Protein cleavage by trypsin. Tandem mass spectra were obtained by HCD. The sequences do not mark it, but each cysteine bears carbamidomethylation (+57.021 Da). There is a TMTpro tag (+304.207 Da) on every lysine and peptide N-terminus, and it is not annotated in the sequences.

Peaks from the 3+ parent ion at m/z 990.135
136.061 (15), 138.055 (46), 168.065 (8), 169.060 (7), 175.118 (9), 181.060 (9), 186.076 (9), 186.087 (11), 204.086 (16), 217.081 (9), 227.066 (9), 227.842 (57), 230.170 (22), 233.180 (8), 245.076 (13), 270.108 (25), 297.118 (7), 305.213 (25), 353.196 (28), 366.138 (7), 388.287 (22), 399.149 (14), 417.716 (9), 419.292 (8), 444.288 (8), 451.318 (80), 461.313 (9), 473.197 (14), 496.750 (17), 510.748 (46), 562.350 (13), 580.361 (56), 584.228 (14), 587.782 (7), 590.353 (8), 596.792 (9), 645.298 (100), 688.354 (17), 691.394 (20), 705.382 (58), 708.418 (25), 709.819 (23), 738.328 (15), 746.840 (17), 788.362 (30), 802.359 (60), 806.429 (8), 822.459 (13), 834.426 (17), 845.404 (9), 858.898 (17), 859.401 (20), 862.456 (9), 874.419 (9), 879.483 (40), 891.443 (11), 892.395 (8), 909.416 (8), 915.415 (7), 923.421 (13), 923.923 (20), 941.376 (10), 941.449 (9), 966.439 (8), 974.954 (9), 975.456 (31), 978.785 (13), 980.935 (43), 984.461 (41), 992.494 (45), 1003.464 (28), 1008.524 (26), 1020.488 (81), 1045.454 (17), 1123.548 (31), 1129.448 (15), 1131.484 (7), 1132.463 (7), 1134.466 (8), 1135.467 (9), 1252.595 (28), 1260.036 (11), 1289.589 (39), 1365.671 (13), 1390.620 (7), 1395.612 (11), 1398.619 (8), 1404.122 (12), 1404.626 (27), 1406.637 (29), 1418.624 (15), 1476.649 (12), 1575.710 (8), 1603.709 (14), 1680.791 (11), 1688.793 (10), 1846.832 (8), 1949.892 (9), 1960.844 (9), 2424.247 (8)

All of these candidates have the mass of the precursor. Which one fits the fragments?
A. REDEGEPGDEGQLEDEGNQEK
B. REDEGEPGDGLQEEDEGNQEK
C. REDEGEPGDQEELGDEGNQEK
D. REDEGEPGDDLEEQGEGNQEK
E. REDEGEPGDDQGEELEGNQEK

Answer: A

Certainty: almost certain
Fragment ions: 186.087 is internal GQ; 217.081 is internal ED-CO; 227.066 is internal ED-H2O; 245.076 is internal ED; 270.108 is internal PGD; 305.213 is whole tag; 353.196 is b3^2+; 399.149 is internal EPGD; 417.716 is b4^2+; 451.318 is y1; 461.313 is b1; 510.748 is b6^2+; 562.350 is y2-H2O; 580.361 is y2; 584.228 is internal PGDEGQ; 587.782 is b8^2+; 590.353 is b2; 645.298 is b9^2+; 688.354 is b3-NH3; 691.394 is y3-NH3; 705.382 is b3; 708.418 is y3; 709.819 is b10^2+; 738.328 is b11^2+; 802.359 is b12^2+; 806.429 is a4; 822.459 is y4; 834.426 is b4; 858.898 is b13^2+; 859.401 is b13^2+ isotope; 862.456 is y5-NH3; 874.419 is b5-NH3; 879.483 is y5; 891.443 is b5; 923.421 is b14^2+; 923.923 is b14^2+ isotope; 966.439 is y15-NH3^2+; 974.954 is y15^2+; 980.935 is b15^2+; 984.461 is precursor-NH3^3+; 992.494 is a6; 1003.464 is b6-NH3; 1008.524 is y6; 1020.488 is b6; 1045.454 is b16^2+; 1123.548 is y7; 1252.595 is y8; 1289.589 is b9; 1365.671 is y9; 1418.624 is b10; 1575.710 is a12; 1603.709 is b12; 1960.844 is b15